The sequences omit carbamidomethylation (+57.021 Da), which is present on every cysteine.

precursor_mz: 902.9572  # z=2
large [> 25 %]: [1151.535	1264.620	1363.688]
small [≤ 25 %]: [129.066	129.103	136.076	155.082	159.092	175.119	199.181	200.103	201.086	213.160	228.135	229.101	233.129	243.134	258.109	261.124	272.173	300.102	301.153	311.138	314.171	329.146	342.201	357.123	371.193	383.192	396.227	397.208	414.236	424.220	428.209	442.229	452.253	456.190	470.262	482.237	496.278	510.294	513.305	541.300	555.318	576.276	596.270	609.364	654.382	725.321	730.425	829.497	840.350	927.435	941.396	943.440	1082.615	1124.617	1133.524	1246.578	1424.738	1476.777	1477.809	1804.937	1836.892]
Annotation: b2 129.066; Imm-Y 136.076; y1 175.119; b3 200.103; internal AE 201.086; internal IV 213.160; internal EI 243.134; internal GAE 258.109; a4 301.153; b4-H2O 311.138; internal AEI 314.171; b4 329.146; internal EIV 342.201; internal GAEI 371.193; a5 414.236; b5-H2O 424.220; b5 442.229; y4 482.237; a6 513.305; b6 541.300; y10++ 576.276; b7 654.382; y6 725.321; y7 840.350; y8 941.396; y10-H2O 1133.524; y10 1151.535; y11 1264.620; y12 1363.688; y13 1476.777
Candidate peptides:
- AGAEIVLPLTDQDYGSR [very high, 99%]
PTMs: none | Mass error: -0.2 ppm | Bonds covered: 11 of 16 | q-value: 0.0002 | Measured neutral mass: 1803.900 Da

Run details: The sample analysed here came from Streptomyces rimosus subsp. rimosus. Cleaved with trypsin. Mass spectrometer: Q Exactive HF. Peaks come from MaxQuant's processed lists, in which most multiply charged fragments are given as 1+.